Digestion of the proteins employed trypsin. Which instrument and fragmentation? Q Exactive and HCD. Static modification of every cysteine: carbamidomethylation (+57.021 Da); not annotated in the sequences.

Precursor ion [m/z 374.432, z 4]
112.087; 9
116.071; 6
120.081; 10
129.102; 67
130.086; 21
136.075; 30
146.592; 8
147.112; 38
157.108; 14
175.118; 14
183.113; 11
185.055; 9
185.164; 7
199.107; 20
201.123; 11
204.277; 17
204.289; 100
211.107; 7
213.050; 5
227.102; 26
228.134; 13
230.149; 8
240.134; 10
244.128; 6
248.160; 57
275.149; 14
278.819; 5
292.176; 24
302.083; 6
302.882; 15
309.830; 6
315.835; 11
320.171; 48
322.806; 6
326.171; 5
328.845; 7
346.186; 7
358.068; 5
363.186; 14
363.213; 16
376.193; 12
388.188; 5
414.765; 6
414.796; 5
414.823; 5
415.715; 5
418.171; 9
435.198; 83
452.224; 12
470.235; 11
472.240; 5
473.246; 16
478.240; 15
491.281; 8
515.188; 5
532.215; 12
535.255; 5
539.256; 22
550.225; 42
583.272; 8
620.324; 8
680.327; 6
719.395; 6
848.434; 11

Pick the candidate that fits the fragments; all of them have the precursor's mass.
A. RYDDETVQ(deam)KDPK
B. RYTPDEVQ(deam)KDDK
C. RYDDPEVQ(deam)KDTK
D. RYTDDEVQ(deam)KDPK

C - RYDDPEVQ(deam)KDTK. b and y ions with a match: 6 for A, 2 for B, 12 for C and 2 for D.

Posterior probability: 99%
What each peak is: 112.087 is immonium R-NH3, 116.071 is y2-NH3^2+, 129.102 is y1-H2O, 130.086 is y1-NH3, 136.075 is immonium Y, 147.112 is y1, 199.107 is PE-CO internal, 227.102 is PE internal, 230.149 is y2-H2O, 244.128 is KD internal, 248.160 is y2, 292.176 is a2, 315.835 is y8^3+, 320.171 is b2, 326.171 is PEV internal, 363.186 is y3, 415.715 is y7-H2O^2+, 418.171 is b3-NH3, 435.198 is b3, 472.240 is VQ(deam)KD internal, 473.246 is y8^2+, 491.281 is y4, 532.215 is b4-H2O, 550.225 is b4, 620.324 is y5, 719.395 is y6, 848.434 is y7